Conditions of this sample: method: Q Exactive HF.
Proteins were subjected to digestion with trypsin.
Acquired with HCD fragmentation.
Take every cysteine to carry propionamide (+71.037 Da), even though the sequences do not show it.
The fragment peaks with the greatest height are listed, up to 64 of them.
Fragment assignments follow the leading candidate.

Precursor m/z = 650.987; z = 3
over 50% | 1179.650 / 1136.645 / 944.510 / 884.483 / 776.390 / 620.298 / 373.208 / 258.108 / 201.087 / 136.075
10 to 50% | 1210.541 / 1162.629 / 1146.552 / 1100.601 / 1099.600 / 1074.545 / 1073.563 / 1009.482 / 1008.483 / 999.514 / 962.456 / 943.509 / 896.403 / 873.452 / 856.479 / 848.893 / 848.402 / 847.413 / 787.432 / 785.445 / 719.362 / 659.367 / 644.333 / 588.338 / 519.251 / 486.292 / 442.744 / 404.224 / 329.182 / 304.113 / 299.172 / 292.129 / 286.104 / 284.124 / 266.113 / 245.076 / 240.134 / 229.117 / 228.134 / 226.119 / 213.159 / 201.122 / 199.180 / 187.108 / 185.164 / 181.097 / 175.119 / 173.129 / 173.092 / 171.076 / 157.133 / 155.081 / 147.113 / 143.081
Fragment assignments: {"y1": 175.12, "y4": 404.22, "y5": 519.25, "y6": 620.30, "y7": 719.36, "y8": 776.39, "y10": 962.46, "y12": 1210.54, "y16++": 848.40, "b2": 143.08}
Match: AAIDELKTM[Oxidation]DAGVTDAASR 99%
Modified residues: oxidation on M9 | Formula: C79H135N23O32S | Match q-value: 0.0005 | Stretches of unproven order: D4-K7, T8-M9, D10-A11, A16-S18